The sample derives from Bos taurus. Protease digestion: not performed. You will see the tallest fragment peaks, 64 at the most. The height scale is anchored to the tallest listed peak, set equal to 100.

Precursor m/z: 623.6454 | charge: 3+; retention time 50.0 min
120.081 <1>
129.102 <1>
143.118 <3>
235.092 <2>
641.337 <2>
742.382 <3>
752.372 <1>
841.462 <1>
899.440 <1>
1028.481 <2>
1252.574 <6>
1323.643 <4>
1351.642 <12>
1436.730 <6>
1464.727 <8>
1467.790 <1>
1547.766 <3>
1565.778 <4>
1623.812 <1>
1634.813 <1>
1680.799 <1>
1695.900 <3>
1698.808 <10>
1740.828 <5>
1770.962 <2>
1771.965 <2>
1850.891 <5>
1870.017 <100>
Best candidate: KGAGAFGYFEVTHDITR (prob. 90%)
PTMs: none
Mass error: -3.9 ppm
Explained intensity: 8%
Backbone bonds with an ion: 6 of 16
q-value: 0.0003
Neutral mass: 1867.914 Da
Fragment matches: 641.337 -> y5+ | 742.382 -> y6+ | 1740.828 -> y16+ | 752.372 -> b8+ | 899.440 -> b9+ | 1028.481 -> b10+ | 120.081 -> b3-H2O++